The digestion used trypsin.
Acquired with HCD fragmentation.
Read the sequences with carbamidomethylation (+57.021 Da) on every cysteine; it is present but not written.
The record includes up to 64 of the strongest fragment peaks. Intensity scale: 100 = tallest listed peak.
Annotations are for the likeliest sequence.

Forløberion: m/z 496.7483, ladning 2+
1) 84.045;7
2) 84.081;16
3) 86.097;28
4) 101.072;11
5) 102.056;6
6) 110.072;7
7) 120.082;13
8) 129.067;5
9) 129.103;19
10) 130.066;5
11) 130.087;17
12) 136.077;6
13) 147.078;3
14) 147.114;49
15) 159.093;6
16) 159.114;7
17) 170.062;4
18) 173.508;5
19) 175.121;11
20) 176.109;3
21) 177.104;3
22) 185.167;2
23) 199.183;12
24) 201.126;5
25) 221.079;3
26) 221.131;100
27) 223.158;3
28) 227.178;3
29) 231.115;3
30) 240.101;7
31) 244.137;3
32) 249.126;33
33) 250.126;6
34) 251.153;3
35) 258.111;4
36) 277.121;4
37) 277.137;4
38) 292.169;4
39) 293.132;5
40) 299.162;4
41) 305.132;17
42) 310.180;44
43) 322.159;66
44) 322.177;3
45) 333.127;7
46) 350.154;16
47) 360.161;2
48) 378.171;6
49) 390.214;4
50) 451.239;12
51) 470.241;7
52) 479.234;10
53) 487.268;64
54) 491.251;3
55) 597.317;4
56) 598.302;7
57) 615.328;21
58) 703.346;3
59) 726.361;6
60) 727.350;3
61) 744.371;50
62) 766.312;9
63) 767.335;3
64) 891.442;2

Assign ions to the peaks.
175.121: y1 +R
390.214: y3 +SQ
487.268: y4 +P
244.137: y4^2
615.328: y5 +Q
744.371: y6 +E
891.442: y7 +F
249.126: b2 +TF
378.171: b3 +E
470.241: y4-NH3
597.317: y5-H2O
598.302: y5-NH3
299.162: y5-H2O^2
726.361: y6-H2O
727.350: y6-NH3
231.115: b2-H2O
360.161: b3-H2O
221.131: a2
240.101: EQ-H2O internal
258.111: EQ internal
277.121: FE internal
84.045: E-H2O immonium
101.072: Q immonium
102.056: E immonium
120.082: F immonium

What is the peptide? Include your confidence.
TFEQPSQR (prob. 99%)

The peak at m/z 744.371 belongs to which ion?
Ion: y6. m/z: 744.371. Corresponds to the last 6 residues (EQPSQR), charge 1+.

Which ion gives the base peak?
The peak at m/z 221.131 belongs to a2, i.e. the first 2 residues (TF), charge 1+, minus CO.

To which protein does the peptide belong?
Large ribosomal subunit protein eL27A (RPL27A, P0C2H6), residues 100 to 107; the same sequence is also encoded elsewhere (other genes: 1).